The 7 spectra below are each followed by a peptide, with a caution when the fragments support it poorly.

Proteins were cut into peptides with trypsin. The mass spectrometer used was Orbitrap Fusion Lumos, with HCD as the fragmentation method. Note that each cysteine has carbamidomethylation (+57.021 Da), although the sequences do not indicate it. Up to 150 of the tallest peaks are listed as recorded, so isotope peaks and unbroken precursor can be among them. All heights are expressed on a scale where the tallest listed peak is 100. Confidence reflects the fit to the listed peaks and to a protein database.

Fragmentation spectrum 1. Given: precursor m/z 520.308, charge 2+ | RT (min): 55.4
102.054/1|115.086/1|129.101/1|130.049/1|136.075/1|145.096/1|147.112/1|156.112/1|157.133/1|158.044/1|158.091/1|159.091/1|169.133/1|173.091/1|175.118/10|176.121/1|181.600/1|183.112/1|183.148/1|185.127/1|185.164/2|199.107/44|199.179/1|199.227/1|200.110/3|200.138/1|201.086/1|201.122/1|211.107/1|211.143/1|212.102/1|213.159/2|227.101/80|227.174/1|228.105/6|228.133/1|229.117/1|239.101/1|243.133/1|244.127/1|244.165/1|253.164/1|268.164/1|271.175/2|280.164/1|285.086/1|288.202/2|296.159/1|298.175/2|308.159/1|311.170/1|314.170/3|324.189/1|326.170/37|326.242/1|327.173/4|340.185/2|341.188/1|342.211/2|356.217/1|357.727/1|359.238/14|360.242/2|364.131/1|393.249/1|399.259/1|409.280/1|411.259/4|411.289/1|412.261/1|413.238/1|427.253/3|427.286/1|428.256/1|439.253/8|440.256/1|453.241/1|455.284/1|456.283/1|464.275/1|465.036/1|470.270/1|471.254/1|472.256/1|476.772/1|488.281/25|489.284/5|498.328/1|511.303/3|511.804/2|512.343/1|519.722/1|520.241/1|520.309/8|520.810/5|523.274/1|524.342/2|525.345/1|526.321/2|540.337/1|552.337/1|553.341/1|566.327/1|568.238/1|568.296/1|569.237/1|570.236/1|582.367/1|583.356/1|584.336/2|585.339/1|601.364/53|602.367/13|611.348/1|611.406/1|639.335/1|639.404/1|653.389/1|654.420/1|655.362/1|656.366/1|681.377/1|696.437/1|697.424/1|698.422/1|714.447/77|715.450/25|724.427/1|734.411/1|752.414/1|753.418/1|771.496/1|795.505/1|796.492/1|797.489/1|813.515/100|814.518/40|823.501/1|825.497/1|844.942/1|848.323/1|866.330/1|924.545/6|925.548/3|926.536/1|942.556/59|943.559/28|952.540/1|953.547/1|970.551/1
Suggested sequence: PEVLLEAIR
Confidence in the match: 99%
Competing matches: none in contention
Cleavages seen: 8 of 8
Annotation:
- immonium E, 102.054
- internal-AI-CO, 157.133
- y1-NH3+, 158.091
- internal-EA-CO, 173.091
- y1+, 175.118
- y1+ iso1, 176.121
- internal-AI, 185.127
- internal-VL-CO, 185.164
- a2+, 199.107
- internal-LL-CO, 199.179
- a2+ iso1, 200.110
- internal-EA, 201.086
- internal-EV-CO, 201.122
- internal-EV-H2O, 211.107
- internal-VL, 213.159
- b2+, 227.101
- internal-LL, 227.174
- b2+ iso1, 228.105
- internal-EV, 229.117
- internal-LE, 243.133
- y2-NH3+, 271.175
- y2+, 288.202
- internal-LEA-H2O, 296.159
- a3+, 298.175
- b3-H2O+, 308.159
- internal-LEA, 314.170
- b3+, 326.170
- internal-VLL, 326.242
- b3+ iso1, 327.173
- y3-NH3+, 342.211
- internal-LLE, 356.217
- y6++, 357.727
- y3+, 359.238
- y3+ iso1, 360.242
- a4+, 411.259
- a4+ iso1, 412.261
- internal-LLEA, 427.253
- internal-LLEA iso1, 428.256
- b4+, 439.253
- b4+ iso1, 440.256
- internal-EVLL, 455.284
- internal-EVLL iso1, 456.283
- y4-H2O+, 470.270
- y4-NH3+, 471.254
- y4-NH3+ iso1, 472.256
- y4+, 488.281
- y4+ iso1, 489.284
- parent-H2O++, 511.303
- parent-H2O++ iso1, 511.804
- parent++, 520.309
- parent++ iso1, 520.810
- a5+, 524.342
- a5+ iso1, 525.345
- b5+, 552.337
- b5+ iso1, 553.341
- y5-H2O+, 583.356
- y5-NH3+, 584.336
- y5-NH3+ iso1, 585.339
- y5+, 601.364
- y5+ iso1, 602.367
- b6+, 681.377
- y6-H2O+, 696.437
- y6-NH3+, 697.424
- y6-NH3+ iso1, 698.422
- y6+, 714.447
- y6+ iso1, 715.450
- b7-H2O+, 734.411
- b7+, 752.414
- b7+ iso1, 753.418
- y7-H2O+, 795.505
- y7-NH3+, 796.492
- y7-NH3+ iso1, 797.489
- y7+, 813.515
- y7+ iso1, 814.518
- y8-H2O+, 924.545
- y8-H2O+ iso1, 925.548
- y8+, 942.556
- y8+ iso1, 943.559

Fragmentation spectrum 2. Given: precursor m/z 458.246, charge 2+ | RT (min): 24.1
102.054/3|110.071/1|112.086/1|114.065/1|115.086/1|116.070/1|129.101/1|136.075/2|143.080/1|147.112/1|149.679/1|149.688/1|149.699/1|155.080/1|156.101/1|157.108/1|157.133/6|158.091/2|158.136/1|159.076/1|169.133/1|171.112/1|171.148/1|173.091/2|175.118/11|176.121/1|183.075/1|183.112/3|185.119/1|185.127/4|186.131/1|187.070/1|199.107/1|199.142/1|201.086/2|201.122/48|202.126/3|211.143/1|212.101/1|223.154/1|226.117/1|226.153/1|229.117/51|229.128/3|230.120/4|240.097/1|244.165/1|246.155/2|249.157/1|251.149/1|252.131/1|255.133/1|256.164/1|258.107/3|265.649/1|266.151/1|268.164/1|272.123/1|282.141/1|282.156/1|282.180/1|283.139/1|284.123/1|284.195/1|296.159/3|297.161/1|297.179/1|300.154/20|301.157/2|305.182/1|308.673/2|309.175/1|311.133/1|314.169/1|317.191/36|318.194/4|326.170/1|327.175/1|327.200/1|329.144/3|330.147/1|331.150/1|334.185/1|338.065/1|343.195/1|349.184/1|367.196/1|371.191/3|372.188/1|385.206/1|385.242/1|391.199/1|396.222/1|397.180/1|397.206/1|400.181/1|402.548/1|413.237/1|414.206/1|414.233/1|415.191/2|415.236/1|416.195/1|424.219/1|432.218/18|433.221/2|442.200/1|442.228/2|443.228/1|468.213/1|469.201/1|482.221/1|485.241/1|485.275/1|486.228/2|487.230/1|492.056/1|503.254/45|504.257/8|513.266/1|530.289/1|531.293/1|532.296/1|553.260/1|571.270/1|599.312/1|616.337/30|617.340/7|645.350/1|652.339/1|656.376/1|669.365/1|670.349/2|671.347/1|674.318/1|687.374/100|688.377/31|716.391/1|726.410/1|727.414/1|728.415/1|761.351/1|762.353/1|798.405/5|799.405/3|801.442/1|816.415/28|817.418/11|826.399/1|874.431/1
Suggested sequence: VQ(+0.98)ALADAAR
Confidence in the match: 99%
Competing matches: none in contention
Cleavages seen: 8 of 8
Annotation:
- immonium R-NH3, 112.086
- internal-AA-CO, 115.086
- internal-AA, 143.080
- y1-H2O+, 157.108
- internal-AL-CO, 157.133
- y1-NH3+, 158.091
- internal-AL-CO iso1, 158.136
- internal-AD-CO, 159.076
- internal-Q(+0.98)A-CO, 173.091
- y1+, 175.118
- y1+ iso1, 176.121
- internal-AL, 185.127
- internal-AL iso1, 186.131
- internal-AD, 187.070
- internal-Q(+0.98)A, 201.086
- a2+, 201.122
- a2+ iso1, 202.126
- b2+, 229.117
- y2-NH3+, 229.128
- b2+ iso1, 230.120
- y2+, 246.155
- y5++, 252.131
- internal-ALA, 256.164
- internal-ADA, 258.107
- b3-H2O+, 282.141
- b3+, 300.154
- b3+ iso1, 301.157
- y6++, 308.673
- y6++ iso1, 309.175
- internal-Q(+0.98)AL, 314.169
- y3+, 317.191
- y3+ iso1, 318.194
- internal-ADAA, 329.144
- internal-ADAA iso1, 330.147
- internal-ALAD, 371.191
- internal-Q(+0.98)ALA, 385.206
- a4+, 385.242
- b4+, 413.237
- y4-H2O+, 414.206
- y4-NH3+, 415.191
- y4-NH3+ iso1, 416.195
- y4+, 432.218
- y4+ iso1, 433.221
- y5-H2O+, 485.241
- y5-NH3+, 486.228
- y5-NH3+ iso1, 487.230
- y5+, 503.254
- y5+ iso1, 504.257
- y6+, 616.337
- y6+ iso1, 617.340
- y7-H2O+, 669.365
- y7+, 687.374
- y7+ iso1, 688.377
- y8-H2O+, 798.405
- y8-H2O+ iso1, 799.405
- y8+, 816.415
- y8+ iso1, 817.418

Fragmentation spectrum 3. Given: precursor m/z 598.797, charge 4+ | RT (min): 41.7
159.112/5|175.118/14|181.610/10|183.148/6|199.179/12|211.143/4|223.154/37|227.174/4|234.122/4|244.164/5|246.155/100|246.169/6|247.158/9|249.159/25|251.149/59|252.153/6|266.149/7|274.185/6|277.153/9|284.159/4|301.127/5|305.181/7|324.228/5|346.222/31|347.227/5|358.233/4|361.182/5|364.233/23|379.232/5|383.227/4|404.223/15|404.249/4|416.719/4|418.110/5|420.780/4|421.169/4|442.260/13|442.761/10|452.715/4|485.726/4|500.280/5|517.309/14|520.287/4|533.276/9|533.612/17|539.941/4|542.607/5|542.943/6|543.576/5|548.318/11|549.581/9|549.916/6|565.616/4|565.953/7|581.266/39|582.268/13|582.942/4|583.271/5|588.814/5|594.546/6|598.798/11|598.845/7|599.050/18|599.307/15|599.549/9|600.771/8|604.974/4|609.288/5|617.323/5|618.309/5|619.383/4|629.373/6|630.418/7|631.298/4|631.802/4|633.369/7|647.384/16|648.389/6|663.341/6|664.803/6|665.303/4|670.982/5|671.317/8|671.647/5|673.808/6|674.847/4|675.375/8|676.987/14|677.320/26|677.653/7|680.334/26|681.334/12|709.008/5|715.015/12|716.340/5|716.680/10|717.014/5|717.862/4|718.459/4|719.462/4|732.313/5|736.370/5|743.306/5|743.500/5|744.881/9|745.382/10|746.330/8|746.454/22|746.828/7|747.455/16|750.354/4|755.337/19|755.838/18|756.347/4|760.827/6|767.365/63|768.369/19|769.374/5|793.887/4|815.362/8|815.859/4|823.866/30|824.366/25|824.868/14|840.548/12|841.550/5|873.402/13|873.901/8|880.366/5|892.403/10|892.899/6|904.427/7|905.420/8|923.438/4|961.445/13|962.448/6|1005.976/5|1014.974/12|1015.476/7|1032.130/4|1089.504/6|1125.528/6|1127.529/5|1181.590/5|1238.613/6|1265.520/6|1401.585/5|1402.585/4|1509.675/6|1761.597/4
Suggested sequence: HLLPSVVHYQ(+0.98)QQGHSVGYDAR
Confidence in the match: 85%
Competing matches: HLLPSVVHYQQ(+0.98)QGHSVGYDAR 10%
Cleavages seen: 17 of 20
Annotation, assuming the first:
- y1+, 175.118
- internal-LP-CO, 183.148
- internal-LL-CO, 199.179
- internal-LP, 211.143
- a2+, 223.154
- internal-LL, 227.174
- y2+, 246.155
- y2+ iso1, 247.158
- b2+, 251.149
- b2+ iso1, 252.153
- internal-PSV-H2O, 266.149
- internal-PSV, 284.159
- internal-HY, 301.127
- internal-LLP, 324.228
- b3-H2O+, 346.222
- b3-H2O+ iso1, 347.227
- y3+, 361.182
- b3+, 364.233
- internal-PSVV, 383.227
- internal-YQ(+0.98)Q, 421.169
- b8++, 442.260
- b8++ iso1, 442.761
- y8++, 452.715
- internal-PSVVH, 520.287
- b14+++, 542.607
- b14+++ iso1, 542.943
- b5+, 548.318
- y14+++, 549.581
- y14+++ iso1, 549.916
- y5+, 581.266
- y5+ iso1, 582.268
- y5+ iso2, 583.271
- parent-NH3++++, 594.546
- parent++++, 598.798
- parent++++ iso1, 599.050
- y11-NH3++, 600.771
- y11++, 609.288
- b6-H2O+, 629.373
- b6+, 647.384
- b6+ iso1, 648.389
- y12-H2O++, 664.803
- y12-H2O++ iso1, 665.303
- y12++, 673.808
- y18+++, 676.987
- y18+++ iso1, 677.320
- y18+++ iso2, 677.653
- y6+, 680.334
- y6+ iso1, 681.334
- b19+++, 716.340
- b19+++ iso1, 716.680
- b19+++ iso2, 717.014
- a7+, 718.459
- b13-NH3++, 736.370
- b13++, 744.881
- b13++ iso1, 745.382
- y13-H2O++, 746.330
- b7+, 746.454
- y13-H2O++ iso1, 746.828
- b7+ iso1, 747.455
- y13++, 755.337
- y13++ iso1, 755.838
- y13++ iso2, 756.347
- y7+, 767.365
- y7+ iso1, 768.369
- y7+ iso2, 769.374
- y14++, 823.866
- y14++ iso1, 824.366
- y14++ iso2, 824.868
- y15++, 873.402
- y15++ iso1, 873.901
- y8+, 904.427
- y9+, 961.445
- y9+ iso1, 962.448
- y18-H2O++, 1005.976
- y18++, 1014.974
- y18++ iso1, 1015.476
- y10+, 1089.504
- y13+, 1509.675

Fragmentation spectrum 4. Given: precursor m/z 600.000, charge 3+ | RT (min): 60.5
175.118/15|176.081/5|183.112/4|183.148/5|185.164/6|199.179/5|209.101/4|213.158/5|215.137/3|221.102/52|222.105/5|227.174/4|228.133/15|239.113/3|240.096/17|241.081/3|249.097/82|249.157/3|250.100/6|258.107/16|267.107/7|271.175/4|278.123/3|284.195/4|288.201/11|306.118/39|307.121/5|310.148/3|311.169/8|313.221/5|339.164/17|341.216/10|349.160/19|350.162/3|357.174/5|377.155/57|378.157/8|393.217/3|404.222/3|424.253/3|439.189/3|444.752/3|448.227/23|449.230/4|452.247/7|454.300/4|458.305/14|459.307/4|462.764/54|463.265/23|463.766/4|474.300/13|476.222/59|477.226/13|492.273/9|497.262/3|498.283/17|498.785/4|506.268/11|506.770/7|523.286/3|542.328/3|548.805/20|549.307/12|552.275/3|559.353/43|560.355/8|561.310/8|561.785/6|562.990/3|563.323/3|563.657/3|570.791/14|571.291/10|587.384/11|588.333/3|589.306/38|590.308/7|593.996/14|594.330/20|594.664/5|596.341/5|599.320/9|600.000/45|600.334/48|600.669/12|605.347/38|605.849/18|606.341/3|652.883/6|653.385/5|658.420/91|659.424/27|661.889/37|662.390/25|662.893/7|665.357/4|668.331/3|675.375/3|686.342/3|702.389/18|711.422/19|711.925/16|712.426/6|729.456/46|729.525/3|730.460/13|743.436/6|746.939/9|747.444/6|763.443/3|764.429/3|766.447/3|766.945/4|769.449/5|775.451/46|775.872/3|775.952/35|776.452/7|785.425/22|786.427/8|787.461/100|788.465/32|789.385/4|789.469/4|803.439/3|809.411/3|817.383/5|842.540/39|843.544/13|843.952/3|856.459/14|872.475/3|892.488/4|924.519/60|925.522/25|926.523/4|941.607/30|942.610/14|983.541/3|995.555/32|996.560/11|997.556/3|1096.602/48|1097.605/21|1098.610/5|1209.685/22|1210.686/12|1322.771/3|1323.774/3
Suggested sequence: (-18.01)-EHGAVILTAHEVTGLIR
Confidence in the match: 70%
Competing matches: something unlisted 30%
Annotation:
- y1+, 175.118
- internal-VI-CO, 185.164
- internal-IL-CO, 199.179
- internal-AH, 209.101
- internal-VI, 213.158
- internal-LT, 215.137
- a2+, 221.102
- a2+ iso1, 222.105
- internal-IL, 227.174
- internal-GAV, 228.133
- internal-HE-CO, 239.113
- b2+, 249.097
- b2+ iso1, 250.100
- internal-HE, 267.107
- y2-NH3+, 271.175
- a3+, 278.123
- internal-AVI, 284.195
- y2+, 288.201
- b3+, 306.118
- b3+ iso1, 307.121
- internal-TAH, 310.148
- internal-GAVI, 341.216
- a4+, 349.160
- a4+ iso1, 350.162
- b4+, 377.155
- b4+ iso1, 378.157
- b8-H2O++, 393.217
- internal-TAHE, 439.189
- a5+, 448.227
- a5+ iso1, 449.230
- y4+, 458.305
- y4+ iso1, 459.307
- y8++, 462.764
- y8++ iso1, 463.265
- y8++ iso2, 463.766
- b5+, 476.222
- b5+ iso1, 477.226
- b10-H2O++, 497.262
- y9++, 498.283
- y9++ iso1, 498.785
- b10++, 506.268
- b10++ iso1, 506.770
- y5-NH3+, 542.328
- y10++, 548.805
- y10++ iso1, 549.307
- y5+, 559.353
- y5+ iso1, 560.355
- a6+, 561.310
- b11-H2O++, 561.785
- y16+++, 562.990
- y16+++ iso1, 563.323
- y16+++ iso2, 563.657
- b11++, 570.791
- b11++ iso1, 571.291
- b6+, 589.306
- b6+ iso1, 590.308
- parent-H2O+++, 593.996
- parent-NH3+++, 594.330
- parent-NH3+++ iso1, 594.664
- y11-H2O++, 596.341
- parent+++, 600.000
- parent+++ iso1, 600.334
- parent+++ iso2, 600.669
- y11++, 605.347
- y11++ iso1, 605.849
- y12-H2O++, 652.883
- y12-H2O++ iso1, 653.385
- y6+, 658.420
- y6+ iso1, 659.424
- y12++, 661.889
- y12++ iso1, 662.390
- y12++ iso2, 662.893
- b7+, 702.389
- y13++, 711.422
- y13++ iso1, 711.925
- y13++ iso2, 712.426
- y14++, 746.939
- y14++ iso1, 747.444
- y15-H2O++, 766.447
- y15-NH3++, 766.945
- y7-H2O+, 769.449
- y15++, 775.451
- y15++ iso1, 775.952
- y15++ iso2, 776.452
- b8-H2O+, 785.425
- b8-H2O+ iso1, 786.427
- y7+, 787.461
- y7+ iso1, 788.465
- y7+ iso2, 789.469
- b8+, 803.439
- b9-H2O+, 856.459
- y8+, 924.519
- y8+ iso1, 925.522
- y8+ iso2, 926.523
- y9+, 995.555
- y9+ iso1, 996.560
- y9+ iso2, 997.556
- y10+, 1096.602
- y10+ iso1, 1097.605
- y10+ iso2, 1098.610
- y11+, 1209.685
- y11+ iso1, 1210.686
- y12+, 1322.771
- y12+ iso1, 1323.774

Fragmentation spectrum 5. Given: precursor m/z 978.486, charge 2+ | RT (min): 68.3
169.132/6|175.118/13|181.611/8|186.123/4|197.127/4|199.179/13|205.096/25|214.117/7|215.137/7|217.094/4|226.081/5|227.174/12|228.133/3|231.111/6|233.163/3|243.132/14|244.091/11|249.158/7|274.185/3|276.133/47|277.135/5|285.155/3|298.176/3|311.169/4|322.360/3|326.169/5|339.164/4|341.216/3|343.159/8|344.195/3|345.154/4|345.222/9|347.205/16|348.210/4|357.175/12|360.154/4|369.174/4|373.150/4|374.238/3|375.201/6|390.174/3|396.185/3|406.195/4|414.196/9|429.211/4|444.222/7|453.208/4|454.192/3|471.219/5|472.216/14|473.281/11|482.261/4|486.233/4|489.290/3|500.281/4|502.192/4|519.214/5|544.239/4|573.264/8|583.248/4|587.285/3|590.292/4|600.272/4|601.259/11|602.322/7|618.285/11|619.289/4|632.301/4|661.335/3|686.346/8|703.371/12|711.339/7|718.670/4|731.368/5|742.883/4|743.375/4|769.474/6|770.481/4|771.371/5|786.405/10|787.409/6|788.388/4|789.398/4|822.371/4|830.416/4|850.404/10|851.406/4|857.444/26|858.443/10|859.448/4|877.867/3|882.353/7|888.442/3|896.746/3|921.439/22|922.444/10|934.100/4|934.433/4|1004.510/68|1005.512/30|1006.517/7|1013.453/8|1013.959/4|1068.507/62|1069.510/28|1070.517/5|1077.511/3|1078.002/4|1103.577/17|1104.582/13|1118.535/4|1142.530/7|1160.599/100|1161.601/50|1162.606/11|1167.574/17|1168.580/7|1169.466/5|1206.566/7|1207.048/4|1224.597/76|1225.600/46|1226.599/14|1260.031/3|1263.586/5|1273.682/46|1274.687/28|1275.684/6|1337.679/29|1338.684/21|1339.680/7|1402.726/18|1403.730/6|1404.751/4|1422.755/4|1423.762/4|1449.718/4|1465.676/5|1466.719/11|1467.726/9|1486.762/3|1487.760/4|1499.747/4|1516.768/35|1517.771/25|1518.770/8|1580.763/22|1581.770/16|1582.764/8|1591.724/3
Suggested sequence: FGAVNELGVFAM(+15.99)TEQGLR at M+1
Confidence in the match: 99%
Competing matches: none in contention
Cleavages seen: 15 of 17
Annotation:
- y1+, 175.118
- b2+, 205.096
- internal-GAV, 228.133
- b3+, 276.133
- b3+ iso1, 277.135
- internal-AVN, 285.155
- internal-NEL-H2O, 339.164
- internal-VNE, 343.159
- y3+, 345.222
- a4+, 347.205
- a4+ iso1, 348.210
- internal-NEL, 357.175
- b4+, 375.201
- internal-AVNE, 414.196
- b5-NH3+, 472.216
- y4+, 473.281
- a6+, 590.292
- b6-H2O+, 600.272
- b6-NH3+, 601.259
- y5+, 602.322
- b6+, 618.285
- b6+ iso1, 619.289
- y6-NH3+, 686.346
- y6+, 703.371
- b7+, 731.368
- y7-CH4SO+, 786.405
- y7-CH4SO+ iso1, 787.409
- b8+, 788.388
- b8+ iso1, 789.398
- y7+, 850.404
- y7+ iso1, 851.406
- y8-CH4SO+, 857.444
- y8-CH4SO+ iso1, 858.443
- y8-CH4SO+ iso2, 859.448
- y8+, 921.439
- y8+ iso1, 922.444
- y9-CH4SO+, 1004.510
- y9-CH4SO+ iso1, 1005.512
- y9-CH4SO+ iso2, 1006.517
- y9+, 1068.507
- y9+ iso1, 1069.510
- y9+ iso2, 1070.517
- y10-CH4SO+, 1103.577
- y10-CH4SO+ iso1, 1104.582
- y11-CH4SO+, 1160.599
- y11-CH4SO+ iso1, 1161.601
- y11-CH4SO+ iso2, 1162.606
- y10+, 1167.574
- y10+ iso1, 1168.580
- y11+, 1224.597
- y11+ iso1, 1225.600
- y11+ iso2, 1226.599
- y12-CH4SO+, 1273.682
- y12-CH4SO+ iso1, 1274.687
- y12-CH4SO+ iso2, 1275.684
- y12+, 1337.679
- y12+ iso1, 1338.684
- y12+ iso2, 1339.680
- y13-CH4SO+, 1402.726
- y13-CH4SO+ iso1, 1403.730
- y13+, 1466.719
- y13+ iso1, 1467.726
- y14-CH4SO+, 1516.768
- y14-CH4SO+ iso1, 1517.771
- y14-CH4SO+ iso2, 1518.770
- y14+, 1580.763
- y14+ iso1, 1581.770
- y14+ iso2, 1582.764

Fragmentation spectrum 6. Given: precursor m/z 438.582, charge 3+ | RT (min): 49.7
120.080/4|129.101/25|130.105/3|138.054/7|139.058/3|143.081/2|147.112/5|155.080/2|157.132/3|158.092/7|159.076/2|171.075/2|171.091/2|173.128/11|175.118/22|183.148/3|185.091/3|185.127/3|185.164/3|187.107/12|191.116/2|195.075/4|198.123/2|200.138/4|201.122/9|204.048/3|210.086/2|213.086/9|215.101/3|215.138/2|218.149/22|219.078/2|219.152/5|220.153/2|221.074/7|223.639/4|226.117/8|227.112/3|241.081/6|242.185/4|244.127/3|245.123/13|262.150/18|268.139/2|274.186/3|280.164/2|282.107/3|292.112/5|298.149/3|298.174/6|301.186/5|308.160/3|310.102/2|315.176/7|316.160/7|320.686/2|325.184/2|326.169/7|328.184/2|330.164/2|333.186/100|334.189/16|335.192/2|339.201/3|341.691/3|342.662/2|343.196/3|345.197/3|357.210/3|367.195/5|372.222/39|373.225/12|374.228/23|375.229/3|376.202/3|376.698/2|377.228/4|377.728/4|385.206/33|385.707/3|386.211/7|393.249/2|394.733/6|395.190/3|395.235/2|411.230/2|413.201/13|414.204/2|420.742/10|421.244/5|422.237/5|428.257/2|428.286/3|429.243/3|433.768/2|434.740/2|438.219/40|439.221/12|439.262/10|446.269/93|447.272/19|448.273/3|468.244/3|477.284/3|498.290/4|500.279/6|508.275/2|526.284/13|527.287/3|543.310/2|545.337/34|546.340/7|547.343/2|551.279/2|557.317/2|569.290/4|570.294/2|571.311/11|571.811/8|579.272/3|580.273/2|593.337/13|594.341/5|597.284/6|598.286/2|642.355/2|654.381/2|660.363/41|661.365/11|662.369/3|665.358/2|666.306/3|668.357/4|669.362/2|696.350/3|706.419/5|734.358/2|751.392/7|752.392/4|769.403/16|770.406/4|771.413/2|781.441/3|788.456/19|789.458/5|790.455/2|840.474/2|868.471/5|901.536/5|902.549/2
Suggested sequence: SLT(-18.01)EIKDVLASR
Confidence in the match: 60%
Competing matches: SLTE(-18.01)IKDVLASR 25%; something unlisted 15%
Annotation, assuming the first:
- internal-LA-CO, 157.132
- y1-NH3+, 158.092
- internal-AS, 159.076
- a2+, 173.128
- y1+, 175.118
- internal-T(-18.01)E-CO, 185.091
- internal-LA, 185.127
- internal-DV-CO, 187.107
- internal-T(-18.01)E-H2O, 195.075
- b2+, 201.122
- internal-T(-18.01)E, 213.086
- internal-DV, 215.101
- y4++, 223.639
- internal-IK, 242.185
- internal-KD, 244.127
- y2-NH3+, 245.123
- y2+, 262.150
- internal-LT(-18.01)E-H2O, 308.160
- y3-H2O+, 315.176
- y3-NH3+, 316.160
- internal-LT(-18.01)E, 326.169
- internal-DVL, 328.184
- y3+, 333.186
- y3+ iso1, 334.189
- y3+ iso2, 335.192
- internal-KDV, 343.196
- internal-IKD, 357.210
- b7-H2O++, 376.202
- b7++, 385.206
- b7++ iso1, 385.707
- y7++, 394.733
- b4-H2O+, 395.190
- y7++ iso1, 395.235
- b4+, 413.201
- b4+ iso1, 414.204
- y4-H2O+, 428.257
- y4-NH3+, 429.243
- b8++, 434.740
- y4+, 446.269
- y4+ iso1, 447.272
- y4+ iso2, 448.273
- a5+, 498.290
- b5-H2O+, 508.275
- b5+, 526.284
- b5+ iso1, 527.287
- y5+, 545.337
- y5+ iso1, 546.340
- y5+ iso2, 547.343
- y10++, 557.317
- y6-H2O+, 642.355
- b6+, 654.381
- y6+, 660.363
- y6+ iso1, 661.365
- y6+ iso2, 662.369
- b7-H2O+, 751.392
- b7-H2O+ iso1, 752.392
- b7+, 769.403
- b7+ iso1, 770.406
- b7+ iso2, 771.413
- y7+, 788.456
- y7+ iso1, 789.458
- y7+ iso2, 790.455
- a8+, 840.474
- b8+, 868.471
- y8+, 901.536

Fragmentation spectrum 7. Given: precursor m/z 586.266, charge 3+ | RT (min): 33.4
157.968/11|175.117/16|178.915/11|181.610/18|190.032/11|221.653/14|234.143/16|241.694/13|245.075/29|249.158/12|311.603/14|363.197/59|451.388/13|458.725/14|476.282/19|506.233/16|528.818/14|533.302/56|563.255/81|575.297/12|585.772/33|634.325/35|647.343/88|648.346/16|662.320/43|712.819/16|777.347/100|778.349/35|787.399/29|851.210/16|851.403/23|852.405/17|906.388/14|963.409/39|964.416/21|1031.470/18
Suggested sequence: RDYAGVDEGM(+15.99)NGLSTR
Confidence in the match: 99%
Competing matches: none in contention
Cleavages seen: 11 of 15
Annotation:
- y1+, 175.117
- internal-DE, 245.075
- y3+, 363.197
- y4+, 476.282
- b4+, 506.233
- y5+, 533.302
- b5+, 563.255
- a6+, 634.325
- y6+, 647.343
- y6+ iso1, 648.346
- b6+, 662.320
- b7+, 777.347
- b7+ iso1, 778.349
- y8-CH4SO+, 787.399
- y8+, 851.403
- y8+ iso1, 852.405
- b8+, 906.388
- b9+, 963.409
- b9+ iso1, 964.416
- y10-CH4SO+, 1031.470